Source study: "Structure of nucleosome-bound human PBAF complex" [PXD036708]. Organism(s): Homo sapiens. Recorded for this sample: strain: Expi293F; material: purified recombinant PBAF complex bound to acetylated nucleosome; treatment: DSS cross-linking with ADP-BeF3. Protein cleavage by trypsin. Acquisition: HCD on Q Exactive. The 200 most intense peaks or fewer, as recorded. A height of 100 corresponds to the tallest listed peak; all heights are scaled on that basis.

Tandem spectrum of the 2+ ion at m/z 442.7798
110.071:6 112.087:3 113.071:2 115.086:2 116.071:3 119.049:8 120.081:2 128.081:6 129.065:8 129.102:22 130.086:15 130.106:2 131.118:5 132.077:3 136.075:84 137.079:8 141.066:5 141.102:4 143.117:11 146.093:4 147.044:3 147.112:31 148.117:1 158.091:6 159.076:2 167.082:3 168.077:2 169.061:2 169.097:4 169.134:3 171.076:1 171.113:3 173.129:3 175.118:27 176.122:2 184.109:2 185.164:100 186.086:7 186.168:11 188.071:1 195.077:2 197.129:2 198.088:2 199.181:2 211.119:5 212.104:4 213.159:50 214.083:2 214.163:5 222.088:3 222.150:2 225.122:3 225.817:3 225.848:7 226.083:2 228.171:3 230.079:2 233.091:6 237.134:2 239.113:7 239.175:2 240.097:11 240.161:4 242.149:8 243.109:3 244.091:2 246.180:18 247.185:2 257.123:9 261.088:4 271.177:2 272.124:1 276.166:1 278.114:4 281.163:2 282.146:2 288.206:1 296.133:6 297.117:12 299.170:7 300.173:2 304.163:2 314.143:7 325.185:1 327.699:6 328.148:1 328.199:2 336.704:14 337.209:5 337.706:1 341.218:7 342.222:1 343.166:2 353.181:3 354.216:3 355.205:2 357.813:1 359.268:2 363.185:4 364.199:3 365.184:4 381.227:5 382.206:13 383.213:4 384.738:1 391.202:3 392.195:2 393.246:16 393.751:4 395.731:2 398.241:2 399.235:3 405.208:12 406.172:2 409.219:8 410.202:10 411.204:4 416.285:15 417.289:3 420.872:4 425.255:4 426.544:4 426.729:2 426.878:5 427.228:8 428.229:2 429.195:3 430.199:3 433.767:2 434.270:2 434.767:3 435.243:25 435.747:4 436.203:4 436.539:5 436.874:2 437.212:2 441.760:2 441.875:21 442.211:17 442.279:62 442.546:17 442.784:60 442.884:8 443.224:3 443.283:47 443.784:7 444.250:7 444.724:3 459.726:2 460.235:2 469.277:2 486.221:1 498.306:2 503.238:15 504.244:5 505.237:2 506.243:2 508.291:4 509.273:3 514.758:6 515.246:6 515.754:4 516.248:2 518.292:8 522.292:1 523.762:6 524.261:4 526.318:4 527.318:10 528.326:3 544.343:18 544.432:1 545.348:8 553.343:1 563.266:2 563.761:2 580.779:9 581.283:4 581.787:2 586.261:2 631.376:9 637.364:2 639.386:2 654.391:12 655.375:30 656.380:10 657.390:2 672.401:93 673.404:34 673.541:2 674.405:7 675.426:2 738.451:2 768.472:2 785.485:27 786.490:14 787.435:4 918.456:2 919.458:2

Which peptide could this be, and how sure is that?
  VLQQGIVK (0.99)

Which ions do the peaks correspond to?
a2 185.164; y6 672.401; prec^2 442.784; b2 213.159; prec^2 M+1 443.283; y6 M+1 673.404; y1 147.112; y6-NH3 655.375; y7 785.485; y1-H2O 129.102; y5 544.343; y2 246.180; y7^2 393.246; y1-NH3 130.086; y4 416.285; y7 M+1 786.490; y6^2 336.704; a2 M+1 186.168; internal GI-CO 143.117; y6-NH3 M+1 656.380; y5-NH3 527.318; internal QQ 257.123; internal LQQG 427.228; y5 M+1 545.348; internal LQ 242.149; y6 M+2 674.405; internal QGI 299.170; internal QQG 314.143; internal QG 186.086; b3 341.218; prec^2 M+2 443.784; internal QG-CO 158.091; b2 M+1 214.163; b5-H2O 508.291; y7^2 M+1 393.751; internal GI 171.113; y4 M+1 417.289; y2-H2O 228.171; y5-NH3 M+1 528.326; b5-NH3 509.273; b6 639.386; y1-H2O M+1 130.106; prec-NH3^2 434.270; b4 469.277; internal LQQG M+1 428.229; y2 M+1 247.185; b7 738.451; internal QGIV 398.241; y3 359.268; internal QGI M+1 300.173; y1 M+1 148.117; b3 M+1 342.222

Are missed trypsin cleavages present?
Missed cleavages: none.